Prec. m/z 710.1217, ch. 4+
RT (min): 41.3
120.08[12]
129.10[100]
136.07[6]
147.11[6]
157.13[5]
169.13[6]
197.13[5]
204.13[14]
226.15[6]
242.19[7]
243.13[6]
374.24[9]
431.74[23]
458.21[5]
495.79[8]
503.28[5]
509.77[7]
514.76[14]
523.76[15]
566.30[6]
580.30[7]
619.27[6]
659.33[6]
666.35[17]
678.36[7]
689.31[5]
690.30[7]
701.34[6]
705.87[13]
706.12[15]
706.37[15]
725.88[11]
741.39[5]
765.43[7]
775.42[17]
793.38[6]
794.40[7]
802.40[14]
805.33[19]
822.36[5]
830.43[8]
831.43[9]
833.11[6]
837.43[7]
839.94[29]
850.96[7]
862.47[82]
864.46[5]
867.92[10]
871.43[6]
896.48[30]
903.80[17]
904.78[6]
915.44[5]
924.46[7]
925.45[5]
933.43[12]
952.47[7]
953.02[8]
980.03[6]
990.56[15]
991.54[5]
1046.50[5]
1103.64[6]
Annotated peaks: y1 147.11, y2 204.13, y4 374.24, y5 503.28, y6 666.35, y7 765.43, y8 862.47, y8 2+ 431.74, y9 990.56, y9 2+ 495.79, y10 1103.64, y13 2+ 725.88, y14 2+ 775.42, y15 2+ 839.94, y16 2+ 896.48, y17 2+ 953.02, y22 3+ 833.11, y23 3+ 871.43, y24 3+ 903.80, b2 226.15, b5 619.27, b6 690.30, b7 805.33, b8 933.43, b9 1046.50, b9 2+ 523.76, b10 2+ 580.30, b14 2+ 802.40, b15 2+ 867.92, b16 2+ 924.46, b17 3+ 659.33, y1-H2O 129.10, y15-NH3 2+ 831.43, b8-H2O 2+ 458.21, b9-H2O 2+ 514.76, b14-H2O 2+ 793.38, p-NH3 4+ 705.87, internal PV-CO 169.13, internal PV 197.13, internal KL 242.19, internal IE 243.13, imm(Y) 136.07, p-NH3 4+ M+1 706.12, p-NH3 4+ M+2 706.37
Top hit: KPDYDADKLIEVSEMLKPVYEGLGK
Reliability: confident, 99%
Elemental formula: C128H205N29O41S
Monoisotopic mass: 2836.4568 Da
Precursor error: +0.3 ppm
From protein: Methylmalonyl-CoA carboxytransferase (Amuc_2034, B2UP73)
Residues: 255-279
Observed mass: 2836.458 Da
Residues whose order the peaks leave open: Y4-D5, S13-E14, G22-L23

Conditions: The sample was sourced from Akkermansia muciniphila ATCC BAA-835. Conditions of this sample: strain: MucT (ATCC BAA-835); material: cells; medium: basal medium; treatment: vehicle control; time: 12 h. Proteins were proteolysed with trypsin. Instrument and fragmentation method: Orbitrap Exploris 480, HCD.